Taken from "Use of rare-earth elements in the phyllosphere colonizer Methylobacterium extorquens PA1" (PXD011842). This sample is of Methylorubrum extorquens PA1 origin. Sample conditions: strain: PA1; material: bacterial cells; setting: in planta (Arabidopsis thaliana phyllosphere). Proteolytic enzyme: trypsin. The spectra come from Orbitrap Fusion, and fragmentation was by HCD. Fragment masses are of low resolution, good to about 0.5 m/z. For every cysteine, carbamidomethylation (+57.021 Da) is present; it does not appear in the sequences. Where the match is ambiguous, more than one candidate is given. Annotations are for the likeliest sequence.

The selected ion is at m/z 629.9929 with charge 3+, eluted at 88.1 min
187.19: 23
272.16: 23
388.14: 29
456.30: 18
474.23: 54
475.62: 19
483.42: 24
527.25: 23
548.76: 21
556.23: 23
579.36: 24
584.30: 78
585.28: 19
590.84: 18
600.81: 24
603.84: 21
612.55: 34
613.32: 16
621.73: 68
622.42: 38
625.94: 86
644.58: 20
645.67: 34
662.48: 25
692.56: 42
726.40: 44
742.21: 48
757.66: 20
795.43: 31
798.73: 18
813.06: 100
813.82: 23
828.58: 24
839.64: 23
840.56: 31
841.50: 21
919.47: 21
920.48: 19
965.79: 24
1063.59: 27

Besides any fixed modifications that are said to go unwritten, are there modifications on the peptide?
No modification to report.

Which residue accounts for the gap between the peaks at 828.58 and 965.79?
The interval measures 137.21 and matches histidine (H), residue mass 137.06.

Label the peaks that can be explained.
y(4)-H2O or y(13)-H2O^3+: 456.30
y(4): 474.23
y(9)^2+: 483.42
y(10)^2+: 548.76
y(11)^2+: 584.30
y(6): 644.58
y(13)^2+: 692.56
y(14)^2+: 742.21
y(7): 757.66
y(15)^2+: 798.73
y(8): 828.58
y(9): 965.79

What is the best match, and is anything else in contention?
EYLVSEAMHALGIPTTR 99%

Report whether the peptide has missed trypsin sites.
No.